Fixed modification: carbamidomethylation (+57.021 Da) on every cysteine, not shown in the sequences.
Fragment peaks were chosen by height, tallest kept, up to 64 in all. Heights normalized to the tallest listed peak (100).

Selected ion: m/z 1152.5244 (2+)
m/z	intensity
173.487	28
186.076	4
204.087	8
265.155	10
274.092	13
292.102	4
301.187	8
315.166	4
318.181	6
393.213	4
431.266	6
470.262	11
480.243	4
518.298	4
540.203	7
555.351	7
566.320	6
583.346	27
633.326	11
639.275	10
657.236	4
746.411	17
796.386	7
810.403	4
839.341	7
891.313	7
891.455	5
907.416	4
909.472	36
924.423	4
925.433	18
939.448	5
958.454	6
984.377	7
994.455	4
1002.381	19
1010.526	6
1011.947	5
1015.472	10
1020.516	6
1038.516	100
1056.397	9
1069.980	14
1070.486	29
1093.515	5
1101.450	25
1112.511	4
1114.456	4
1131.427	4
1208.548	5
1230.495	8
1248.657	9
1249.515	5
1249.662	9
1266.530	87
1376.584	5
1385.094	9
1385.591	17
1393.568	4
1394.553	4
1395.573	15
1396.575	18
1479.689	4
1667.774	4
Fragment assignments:
y2	265.16
int(SQV)	315.17
b3	318.18
y3	393.21
b4	431.27
y4	480.24
b5	518.30
b6	633.33
b7	746.41
b8-H2O	891.46
b8	909.47
a9	1010.53
b9	1038.52
y9	1056.40
b11	1248.66
y11-NH3	1249.52
b11 isotope	1249.66
y11	1266.53
y12	1395.57
y12 isotope	1396.58
Sequences that fit:
#1 FVAISDLYEPIDDGCESQVF (confidence 99%)
Modifications: only the fixed ones
Molecular formula: C103H150N22O36S
Monoisotopic mass: 2303.0304 Da
Precursor mass error: +1.7 ppm
Explained intensity: 48%
Backbone bonds with an ion: 11 of 19
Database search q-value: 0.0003
Organism: Homo sapiens
Observed mass: 2303.034 Da
Residues whose order the peaks leave open: F1-A3, P10-I11, D12-E16, V19-F20

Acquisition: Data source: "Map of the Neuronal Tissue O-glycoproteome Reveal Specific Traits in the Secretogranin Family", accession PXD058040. Sample organism: Homo sapiens. Sample conditions: strain: SH-SY5Y; material: conditioned culture medium (secretome); genotype: wild type; medium: serum-free RPMI. Cleaved with trypsin. The spectra come from Orbitrap Fusion, and fragmentation was by HCD.